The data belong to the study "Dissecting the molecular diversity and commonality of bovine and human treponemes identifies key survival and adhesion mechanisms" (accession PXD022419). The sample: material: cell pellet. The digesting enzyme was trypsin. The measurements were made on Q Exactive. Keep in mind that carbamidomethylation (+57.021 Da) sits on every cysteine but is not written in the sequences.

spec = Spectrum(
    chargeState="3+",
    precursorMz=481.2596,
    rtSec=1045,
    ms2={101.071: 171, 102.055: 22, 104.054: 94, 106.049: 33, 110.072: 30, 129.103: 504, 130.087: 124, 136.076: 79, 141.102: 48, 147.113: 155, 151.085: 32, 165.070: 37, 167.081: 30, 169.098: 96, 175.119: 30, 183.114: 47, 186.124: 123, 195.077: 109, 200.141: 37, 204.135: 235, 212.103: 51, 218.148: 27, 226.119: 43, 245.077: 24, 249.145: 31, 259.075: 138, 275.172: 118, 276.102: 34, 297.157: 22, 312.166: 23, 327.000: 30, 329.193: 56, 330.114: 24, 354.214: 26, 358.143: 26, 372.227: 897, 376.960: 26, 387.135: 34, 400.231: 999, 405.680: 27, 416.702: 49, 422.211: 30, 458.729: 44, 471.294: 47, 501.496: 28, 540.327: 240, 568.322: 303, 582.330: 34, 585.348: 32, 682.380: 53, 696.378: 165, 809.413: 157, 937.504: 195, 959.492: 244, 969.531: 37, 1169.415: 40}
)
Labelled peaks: 147.113 -> y1; 204.135 -> y2; 275.172 -> y3; 372.227 -> y4; 471.294 -> y5; 329.193 -> b3; 400.231 -> b4; 249.145 -> b5^2; 568.322 -> b6; 696.378 -> b7; 422.211 -> b8^2; 129.103 -> y1-H2O; 130.087 -> y1-NH3; 186.124 -> y2-H2O; 354.214 -> y4-H2O; 582.330 -> y6-NH3; 312.166 -> b3-NH3; 540.327 -> a6; 141.102 -> internal-AP-CO; 169.098 -> internal-AP; 226.119 -> internal-PAG; 276.102 -> internal-QM[Oxidation]; 297.157 -> internal-PAQ; 101.071 -> imm Q; 104.054 -> imm M
Best candidate: RTAAPAQM[Oxidation]QVPAGK, high, 99%
Formula: C60H104N20O19S
Precursor error: +4.3 ppm
Bond coverage: 11 of 13
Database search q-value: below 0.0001
Protein: Uncharacterized protein (HMPREF9195_01617, A0AA87NTY4)